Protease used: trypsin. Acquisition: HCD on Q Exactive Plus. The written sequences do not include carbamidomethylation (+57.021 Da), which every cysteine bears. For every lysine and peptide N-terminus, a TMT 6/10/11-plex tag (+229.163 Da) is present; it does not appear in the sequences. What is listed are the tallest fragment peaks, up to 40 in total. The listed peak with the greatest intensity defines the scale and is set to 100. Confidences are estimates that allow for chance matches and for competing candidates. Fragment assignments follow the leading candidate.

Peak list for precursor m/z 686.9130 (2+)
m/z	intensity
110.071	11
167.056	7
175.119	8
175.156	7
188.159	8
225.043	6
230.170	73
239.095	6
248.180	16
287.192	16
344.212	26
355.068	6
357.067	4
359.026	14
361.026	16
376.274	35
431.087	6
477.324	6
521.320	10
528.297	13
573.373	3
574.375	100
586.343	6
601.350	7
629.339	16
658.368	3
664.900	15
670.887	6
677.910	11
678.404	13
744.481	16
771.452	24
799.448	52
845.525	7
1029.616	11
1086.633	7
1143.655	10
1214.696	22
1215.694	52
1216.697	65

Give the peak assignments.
[(230.170, "intact tag"), (287.192, "b(1)+"), (344.212, "b(2)+"), (376.274, "y(1)+"), (477.324, "y(2)+"), (528.297, "b(4)+"), (574.375, "y(3)+"), (601.350, "a(5)+"), (629.339, "b(5)+"), (677.910, "precursor-H2O++"), (678.404, "precursor-NH3++"), (744.481, "y(5)+"), (771.452, "a(7)+"), (799.448, "b(7)+"), (845.525, "y(6)+"), (1029.616, "y(8)+"), (1086.633, "y(9)+")]

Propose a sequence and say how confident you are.
GGPSTGLPTK
Assignment confidence: confident, 99%

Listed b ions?
b1, b2, b4, b5 and b7.

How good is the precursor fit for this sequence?
Error in ppm: -1.0 (calculated m/z 686.9137).

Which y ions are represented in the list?
y1, y2, y3, y5, y6, y8 and y9.

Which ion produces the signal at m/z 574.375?
Identity of m/z 574.375: y(3)+ - the last 3 residues (PTK), charge 1+.